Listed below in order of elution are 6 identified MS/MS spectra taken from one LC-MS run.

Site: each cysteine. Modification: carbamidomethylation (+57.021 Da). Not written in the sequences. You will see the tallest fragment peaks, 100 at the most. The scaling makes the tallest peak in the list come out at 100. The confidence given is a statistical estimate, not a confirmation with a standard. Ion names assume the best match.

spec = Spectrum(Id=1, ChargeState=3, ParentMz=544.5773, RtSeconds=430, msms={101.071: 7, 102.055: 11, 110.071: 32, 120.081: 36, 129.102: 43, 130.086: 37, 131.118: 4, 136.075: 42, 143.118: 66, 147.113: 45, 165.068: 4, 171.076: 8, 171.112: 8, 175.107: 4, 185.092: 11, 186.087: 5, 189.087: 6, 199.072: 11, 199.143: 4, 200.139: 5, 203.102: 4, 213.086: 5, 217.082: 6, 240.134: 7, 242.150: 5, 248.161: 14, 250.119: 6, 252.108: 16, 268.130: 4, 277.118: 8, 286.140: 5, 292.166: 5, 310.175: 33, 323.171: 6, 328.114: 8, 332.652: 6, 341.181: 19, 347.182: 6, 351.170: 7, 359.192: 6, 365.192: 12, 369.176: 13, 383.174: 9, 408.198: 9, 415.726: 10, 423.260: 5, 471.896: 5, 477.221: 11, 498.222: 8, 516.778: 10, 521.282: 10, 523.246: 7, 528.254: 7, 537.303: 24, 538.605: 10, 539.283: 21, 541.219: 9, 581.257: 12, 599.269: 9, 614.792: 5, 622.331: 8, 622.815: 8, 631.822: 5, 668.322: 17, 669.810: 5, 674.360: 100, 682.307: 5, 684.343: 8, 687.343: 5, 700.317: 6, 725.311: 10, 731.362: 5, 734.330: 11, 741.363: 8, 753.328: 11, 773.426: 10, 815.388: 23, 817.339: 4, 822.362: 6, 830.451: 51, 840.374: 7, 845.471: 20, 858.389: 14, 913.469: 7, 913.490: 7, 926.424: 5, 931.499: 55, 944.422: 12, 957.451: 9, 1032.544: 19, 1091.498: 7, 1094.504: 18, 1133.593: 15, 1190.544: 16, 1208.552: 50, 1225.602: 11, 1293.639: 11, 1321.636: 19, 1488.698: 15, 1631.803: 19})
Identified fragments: 147.113 = y1 +K, 248.161 = y2 +T, 539.283 = y4 +YQ, 668.322 = y5 +E, 815.388 = y6 +F, 408.198 = y6++, 944.422 = y7 +E, 1091.498 = y8 +F, 614.792 = y9++ +H, 541.219 = b4, 817.339 = b6 +FE, 129.102 = y1-H2O, 130.086 = y1-NH3, 359.192 = y3-NH3, 521.282 = y4-H2O, 926.424 = y7-H2O, 669.810 = y10-H2O++, 734.330 = y11-NH3++, 477.221 = b4-CH4SO, 753.328 = b6-CH4SO, 523.246 = precursor-CH4SO+++, 101.071 = imm(Q), 102.055 = imm(E), 110.071 = imm(H), 120.081 = imm(F), 136.075 = imm(Y)
Proposed peptide: M[Oxidation]QQHFEFEYQTK - 0.99
Share of listed intensity explained: 31% | Precursor neutral mass: 1630.710 Da

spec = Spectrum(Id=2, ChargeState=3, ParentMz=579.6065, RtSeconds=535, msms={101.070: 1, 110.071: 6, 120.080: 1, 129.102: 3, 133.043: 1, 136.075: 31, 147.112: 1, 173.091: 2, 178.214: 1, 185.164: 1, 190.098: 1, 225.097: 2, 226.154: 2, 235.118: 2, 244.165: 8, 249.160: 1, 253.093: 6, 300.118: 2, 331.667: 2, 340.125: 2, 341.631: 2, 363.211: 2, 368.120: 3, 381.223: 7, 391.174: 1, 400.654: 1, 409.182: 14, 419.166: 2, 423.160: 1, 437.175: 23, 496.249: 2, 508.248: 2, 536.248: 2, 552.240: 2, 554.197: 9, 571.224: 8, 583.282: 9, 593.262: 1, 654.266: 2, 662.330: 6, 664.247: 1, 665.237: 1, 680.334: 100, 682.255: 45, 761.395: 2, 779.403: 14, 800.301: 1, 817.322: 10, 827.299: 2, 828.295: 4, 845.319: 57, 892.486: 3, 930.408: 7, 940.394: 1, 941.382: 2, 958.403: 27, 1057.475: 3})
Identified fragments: 147.112 = y1 +K, 244.165 = y2 +P, 381.223 = y3 +H, 496.249 = y4 +D, 583.282 = y5 +S, 680.334 = y6 +P, 779.403 = y7 +V, 892.486 = y8 +L, 253.093 = b2 +HD, 554.197 = b4 +WD, 682.255 = b5 +Q, 341.631 = b5++, 845.319 = b6 +Y, 423.160 = b6++, 958.403 = b7 +L, 1057.475 = b8 +V, 129.102 = y1-H2O, 226.154 = y2-H2O, 363.211 = y3-H2O, 662.330 = y6-H2O, 331.667 = y6-H2O++, 761.395 = y7-H2O, 664.247 = b5-H2O, 828.295 = b6-NH3, 940.394 = b7-H2O, 941.382 = b7-NH3, 225.097 = a2, 817.322 = a6, 930.408 = a7, 235.118 = internal HP, 300.118 = internal PSD, 340.125 = internal SDH, 437.175 = internal PSDH, 101.070 = imm(Q), 110.071 = imm(H), 136.075 = imm(Y)
Proposed peptide: HDWDQYLVPSDHPK - 0.99
Share of listed intensity explained: 89% | Precursor neutral mass: 1735.798 Da

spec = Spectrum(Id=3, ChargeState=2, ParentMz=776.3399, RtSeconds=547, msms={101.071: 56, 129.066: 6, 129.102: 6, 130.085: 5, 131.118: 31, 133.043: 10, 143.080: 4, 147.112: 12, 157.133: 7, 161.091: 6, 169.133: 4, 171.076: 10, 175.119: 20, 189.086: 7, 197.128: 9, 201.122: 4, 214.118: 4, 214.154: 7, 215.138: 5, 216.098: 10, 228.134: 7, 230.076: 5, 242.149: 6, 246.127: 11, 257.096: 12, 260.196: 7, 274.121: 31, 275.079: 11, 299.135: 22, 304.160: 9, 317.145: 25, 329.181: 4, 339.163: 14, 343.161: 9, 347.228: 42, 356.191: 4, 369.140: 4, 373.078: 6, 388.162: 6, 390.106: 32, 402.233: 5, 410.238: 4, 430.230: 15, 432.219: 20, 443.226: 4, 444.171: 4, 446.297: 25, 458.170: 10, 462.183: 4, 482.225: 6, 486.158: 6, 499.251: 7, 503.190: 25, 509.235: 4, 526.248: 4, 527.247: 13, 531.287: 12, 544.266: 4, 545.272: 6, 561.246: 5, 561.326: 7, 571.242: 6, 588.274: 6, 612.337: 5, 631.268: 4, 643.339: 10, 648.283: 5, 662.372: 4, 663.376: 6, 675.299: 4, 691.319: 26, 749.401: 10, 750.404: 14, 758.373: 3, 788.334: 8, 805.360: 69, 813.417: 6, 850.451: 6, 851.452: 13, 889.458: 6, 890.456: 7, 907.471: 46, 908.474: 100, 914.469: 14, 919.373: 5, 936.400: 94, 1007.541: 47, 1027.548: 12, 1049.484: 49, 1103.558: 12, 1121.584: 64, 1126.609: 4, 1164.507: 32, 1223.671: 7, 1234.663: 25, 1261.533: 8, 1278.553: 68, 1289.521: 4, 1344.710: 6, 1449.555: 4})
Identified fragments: 175.119 = y1 +R, 304.160 = y2 +E, 432.219 = y3 +Q, 531.287 = y4 +V, 691.319 = y5 +C, 805.360 = y6 +N, 936.400 = y7 +M, 1049.484 = y8 +L, 1164.507 = y9 +D, 1278.553 = y10 +N, 274.121 = b2 +LC, 388.162 = b3 +N, 503.190 = b4 +D, 788.334 = y6-NH3, 919.373 = y7-NH3, 1261.533 = y10-NH3, 631.268 = y10-NH3++, 246.127 = a2, 343.161 = internal NDL, 390.106 = internal CND, 101.071 = imm(Q), 133.043 = imm(C(cam))
Proposed peptide: LCNDLMNCVQER - 0.99
Share of listed intensity explained: 40% | Precursor neutral mass: 1550.665 Da

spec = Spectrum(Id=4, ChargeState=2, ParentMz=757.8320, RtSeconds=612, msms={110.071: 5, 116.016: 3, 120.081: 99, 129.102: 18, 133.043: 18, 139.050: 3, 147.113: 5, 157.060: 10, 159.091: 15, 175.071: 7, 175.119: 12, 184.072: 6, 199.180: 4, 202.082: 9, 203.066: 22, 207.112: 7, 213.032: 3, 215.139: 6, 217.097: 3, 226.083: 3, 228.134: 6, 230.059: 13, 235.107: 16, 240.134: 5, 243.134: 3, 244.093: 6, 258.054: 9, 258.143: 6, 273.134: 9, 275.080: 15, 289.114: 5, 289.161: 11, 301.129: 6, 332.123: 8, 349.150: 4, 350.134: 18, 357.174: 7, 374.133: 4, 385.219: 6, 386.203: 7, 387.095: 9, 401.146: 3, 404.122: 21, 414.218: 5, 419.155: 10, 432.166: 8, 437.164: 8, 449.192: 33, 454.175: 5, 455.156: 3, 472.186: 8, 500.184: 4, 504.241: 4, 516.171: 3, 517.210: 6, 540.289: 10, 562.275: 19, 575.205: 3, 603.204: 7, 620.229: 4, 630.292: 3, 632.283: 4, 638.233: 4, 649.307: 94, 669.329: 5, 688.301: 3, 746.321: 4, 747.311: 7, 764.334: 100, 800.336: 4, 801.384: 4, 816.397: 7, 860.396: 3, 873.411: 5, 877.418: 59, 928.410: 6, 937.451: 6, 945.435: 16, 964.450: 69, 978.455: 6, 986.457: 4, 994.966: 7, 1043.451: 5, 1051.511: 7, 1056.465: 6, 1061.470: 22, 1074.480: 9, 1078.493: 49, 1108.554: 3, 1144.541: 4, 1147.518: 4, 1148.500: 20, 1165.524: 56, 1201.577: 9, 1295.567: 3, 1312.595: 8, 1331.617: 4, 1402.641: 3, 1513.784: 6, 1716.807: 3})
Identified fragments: 175.119 = y1 +R, 289.161 = y2 +N, 449.192 = y3 +C, 562.275 = y4 +L, 649.307 = y5 +S, 764.334 = y6 +D, 877.418 = y7 +L, 964.450 = y8 +S, 1078.493 = y9 +N, 1165.524 = y10 +S, 1312.595 = y11 +F, 203.066 = b2 +SD, 350.134 = b3 +F, 437.164 = b4 +S, 432.166 = y3-NH3, 632.283 = y5-NH3, 746.321 = y6-H2O, 747.311 = y6-NH3, 860.396 = y7-NH3, 1061.470 = y9-NH3, 1147.518 = y10-H2O, 1148.500 = y10-NH3, 1295.567 = y11-NH3, 332.123 = b3-H2O, 419.155 = b4-H2O, 620.229 = b6-H2O, 175.071 = a2, 184.072 = internal SN-H2O, 202.082 = internal SN, 207.112 = internal FS-CO, 217.097 = internal FS-H2O, 235.107 = internal FS, 275.080 = internal CN, 289.114 = internal SNS, 349.150 = internal FSN, 120.081 = imm(F), 133.043 = imm(C(cam))
Proposed peptide: SDFSNSLDSLCNR - 0.99
Share of listed intensity explained: 68% | Precursor neutral mass: 1513.649 Da

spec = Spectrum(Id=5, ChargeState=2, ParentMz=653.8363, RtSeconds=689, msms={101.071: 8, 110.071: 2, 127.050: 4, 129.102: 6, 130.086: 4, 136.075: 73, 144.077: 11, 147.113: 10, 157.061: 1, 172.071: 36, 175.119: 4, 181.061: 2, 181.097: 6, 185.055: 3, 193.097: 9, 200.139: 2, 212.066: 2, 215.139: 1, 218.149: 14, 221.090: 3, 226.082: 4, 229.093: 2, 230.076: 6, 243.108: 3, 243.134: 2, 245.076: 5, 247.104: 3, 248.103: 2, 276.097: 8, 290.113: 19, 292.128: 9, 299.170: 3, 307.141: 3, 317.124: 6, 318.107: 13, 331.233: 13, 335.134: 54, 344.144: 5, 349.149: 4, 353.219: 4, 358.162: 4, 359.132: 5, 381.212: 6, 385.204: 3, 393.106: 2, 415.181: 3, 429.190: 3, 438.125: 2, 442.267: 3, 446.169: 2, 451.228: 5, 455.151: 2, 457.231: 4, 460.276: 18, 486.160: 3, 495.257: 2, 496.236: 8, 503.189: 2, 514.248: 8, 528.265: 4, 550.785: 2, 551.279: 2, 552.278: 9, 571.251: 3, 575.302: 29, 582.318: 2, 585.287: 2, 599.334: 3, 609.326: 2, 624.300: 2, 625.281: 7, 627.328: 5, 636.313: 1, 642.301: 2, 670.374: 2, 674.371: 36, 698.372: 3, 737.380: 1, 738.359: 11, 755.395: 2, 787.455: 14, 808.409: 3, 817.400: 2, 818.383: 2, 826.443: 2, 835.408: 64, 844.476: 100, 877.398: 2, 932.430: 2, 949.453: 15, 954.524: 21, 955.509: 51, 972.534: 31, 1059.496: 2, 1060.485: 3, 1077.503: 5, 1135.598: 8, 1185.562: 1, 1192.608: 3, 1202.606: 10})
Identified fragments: 147.113 = y1 +K, 218.149 = y2 +A, 331.233 = y3 +L, 460.276 = y4 +E, 575.302 = y5 +D, 674.371 = y6 +V, 787.455 = y7 +L, 844.476 = y8 +G, 972.534 = y9 +Q, 1135.598 = y10 +Y, 1192.608 = y11 +G, 172.071 = b2 +NG, 335.134 = b3 +Y, 129.102 = y1-H2O, 130.086 = y1-NH3, 200.139 = y2-H2O, 442.267 = y4-H2O, 954.524 = y9-H2O, 955.509 = y9-NH3, 317.124 = b3-H2O, 318.107 = b3-NH3, 446.169 = b4-NH3, 503.189 = b5-NH3, 144.077 = a2, 307.141 = a3, 193.097 = internal GY-CO, 215.139 = internal EL-CO, 221.090 = internal GY, 243.134 = internal EL, 245.076 = internal DE, 292.128 = internal YQ, 299.170 = internal QGL, 344.144 = internal VDE, 349.149 = internal GYQ, 358.162 = internal DEL, 457.231 = internal LVDE, 101.071 = imm(Q), 136.075 = imm(Y)
Proposed peptide: NGYQGLVDELAK - 0.99
Share of listed intensity explained: 67% | Precursor neutral mass: 1305.658 Da

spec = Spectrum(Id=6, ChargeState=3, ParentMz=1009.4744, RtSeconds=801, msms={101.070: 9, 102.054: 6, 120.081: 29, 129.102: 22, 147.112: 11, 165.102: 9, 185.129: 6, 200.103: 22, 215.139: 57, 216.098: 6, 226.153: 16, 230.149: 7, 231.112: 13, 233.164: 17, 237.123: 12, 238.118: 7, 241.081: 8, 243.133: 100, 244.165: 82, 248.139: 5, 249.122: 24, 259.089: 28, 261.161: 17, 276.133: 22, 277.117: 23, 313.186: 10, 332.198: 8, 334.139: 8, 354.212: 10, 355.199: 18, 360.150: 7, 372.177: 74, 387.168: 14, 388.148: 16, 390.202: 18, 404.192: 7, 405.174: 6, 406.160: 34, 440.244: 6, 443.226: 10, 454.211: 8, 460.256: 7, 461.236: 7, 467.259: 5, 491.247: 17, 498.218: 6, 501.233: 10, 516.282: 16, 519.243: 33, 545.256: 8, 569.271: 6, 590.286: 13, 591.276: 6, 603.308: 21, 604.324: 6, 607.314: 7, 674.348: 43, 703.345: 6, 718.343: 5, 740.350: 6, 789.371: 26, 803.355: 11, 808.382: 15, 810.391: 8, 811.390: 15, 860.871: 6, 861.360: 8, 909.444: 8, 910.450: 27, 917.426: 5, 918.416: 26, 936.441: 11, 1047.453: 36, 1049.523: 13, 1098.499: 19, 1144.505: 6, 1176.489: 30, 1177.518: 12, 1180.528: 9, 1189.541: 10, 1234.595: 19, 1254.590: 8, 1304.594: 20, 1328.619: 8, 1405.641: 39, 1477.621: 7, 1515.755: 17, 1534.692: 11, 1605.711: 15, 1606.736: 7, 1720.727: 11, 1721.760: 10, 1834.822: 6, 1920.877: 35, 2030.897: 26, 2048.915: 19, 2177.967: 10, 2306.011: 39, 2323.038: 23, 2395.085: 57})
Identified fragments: 147.112 = y1 +K, 244.165 = y2 +P, 516.282 = y5 +GSQ, 603.308 = y6 +S, 674.348 = y7 +A, 789.371 = y8 +D, 918.416 = y9 +E, 1047.453 = y10 +E, 1176.489 = y11 +E, 1304.594 = y12 +K, 1405.641 = y13 +T, 1534.692 = y14 +E, 1605.711 = y15 +A, 803.355 = y15++, 1720.727 = y16 +D, 860.871 = y16++, 917.426 = y17++ +L, 1920.877 = y18 +S, 2048.915 = y19 +Q, 1098.499 = y20++ +F, 2395.085 = y22 +AQ, 1254.590 = y23++ +L, 243.133 = b2 +IE, 372.177 = b3 +E, 519.243 = b4 +F, 129.102 = y1-H2O, 226.153 = y2-H2O, 354.212 = y3-H2O, 355.199 = y3-NH3, 2030.897 = y19-H2O, 2177.967 = y20-H2O, 2306.011 = y21-H2O, 1189.541 = y22-NH3++, 501.233 = b4-H2O, 215.139 = a2, 491.247 = a4, 185.129 = internal LA, 200.103 = internal AQ, 216.098 = internal QS, 230.149 = internal TK, 233.164 = internal FL-CO, 248.139 = internal QF-CO, 249.122 = internal EF-CO, 261.161 = internal FL, 276.133 = internal QF, 277.117 = internal EF, 313.186 = internal LAQ, 332.198 = internal FLA, 360.150 = internal SGSQ, 388.148 = internal EEF-H2O, 390.202 = internal EFL, 404.192 = internal QFQ, 406.160 = internal EEF, 460.256 = internal FLAQ, 461.236 = internal EFLA, 101.070 = imm(Q), 102.054 = imm(E), 120.081 = imm(F)
Proposed peptide: IEEFLAQFQSLDAETKEEEDASGSQPK - 0.99
Share of listed intensity explained: 75% | Precursor neutral mass: 3025.401 Da

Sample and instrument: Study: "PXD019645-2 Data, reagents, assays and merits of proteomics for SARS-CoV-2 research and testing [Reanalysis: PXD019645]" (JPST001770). The study provides deep-scale proteomes of cell lines used in SARS-CoV-2 research (Calu-3, Caco-2, ACE2-transfected A549 and Vero E6) and follows proteome changes in Vero E6 cells on viral infection. It also builds spectral libraries for DIA and PRM assays of SARS-CoV-2 proteins. The proteins had been digested by trypsin. These spectra were measured on Orbitrap Fusion Lumos.